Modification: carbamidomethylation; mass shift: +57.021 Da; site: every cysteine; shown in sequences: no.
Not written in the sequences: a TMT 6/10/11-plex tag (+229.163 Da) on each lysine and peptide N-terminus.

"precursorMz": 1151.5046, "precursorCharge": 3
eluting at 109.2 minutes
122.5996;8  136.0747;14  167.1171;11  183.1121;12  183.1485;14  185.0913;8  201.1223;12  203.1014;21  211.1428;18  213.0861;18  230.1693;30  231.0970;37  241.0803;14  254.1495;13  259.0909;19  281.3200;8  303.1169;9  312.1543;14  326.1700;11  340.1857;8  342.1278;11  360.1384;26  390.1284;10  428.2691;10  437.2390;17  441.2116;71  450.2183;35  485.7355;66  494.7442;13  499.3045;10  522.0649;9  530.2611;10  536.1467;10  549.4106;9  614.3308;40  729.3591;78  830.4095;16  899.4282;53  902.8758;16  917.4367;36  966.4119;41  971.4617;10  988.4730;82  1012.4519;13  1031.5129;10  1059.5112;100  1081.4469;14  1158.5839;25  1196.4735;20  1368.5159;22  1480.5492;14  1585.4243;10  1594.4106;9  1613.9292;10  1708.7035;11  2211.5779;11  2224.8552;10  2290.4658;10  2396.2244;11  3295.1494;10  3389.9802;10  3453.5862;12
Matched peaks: 966.4119 = y8+; 1081.4469 = y9+ +D; 1196.4735 = y10+ +D; 1368.5159 = y12+ +GD; 902.8758 = y16++; 428.2691 = b2+ +PT; 499.3045 = b3+ +A; 614.3308 = b4+ +D; 729.3591 = b5+ +D; 830.4095 = b6+ +T; 917.4367 = b7+ +S; 988.4730 = b8+ +A; 1059.5112 = b9+ +A; 1158.5839 = b10+ +V; 899.4282 = b7-H2O+; 1031.5129 = a9+; 183.1121 = internal-VT-H2O; 183.1485 = internal-PL-CO; 201.1223 = internal-VT; 203.1014 = internal-TE-CO; 211.1428 = internal-PL; 213.0861 = internal-TE-H2O; 231.0970 = internal-TE; 241.0803 = internal-EE-H2O; 259.0909 = internal-EE; 340.1857 = internal-PLE; 342.1278 = internal-TEE-H2O; 360.1384 = internal-TEE; 390.1284 = internal-EEM; 437.2390 = internal-PPLE; 230.1693 = intact tag
Match: PTADDTSAAVTEEMPPLEGDDDTSRMEEVD (90%)
Modifications: only the fixed ones
Elemental formula: C137[13C]4H223N34[15N]O61S2
Monoisotopic mass: 3451.4970 Da
Backbone bonds with an ion: 14 of 29
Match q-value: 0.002
Measured neutral mass: 3451.492 Da
Residues whose order the peaks leave open: P1-T2, T11-M14, P15-E18, G19-D20, T23-D30

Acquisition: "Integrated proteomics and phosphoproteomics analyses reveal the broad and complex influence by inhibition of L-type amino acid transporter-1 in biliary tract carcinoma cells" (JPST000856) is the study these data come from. Material from Homo sapiens was analysed. Recorded for this sample: strain: HuCCT1; material: biliary tract cancer cells; extract: whole proteome. Protein digestion was performed with trypsin. Measured on Q Exactive.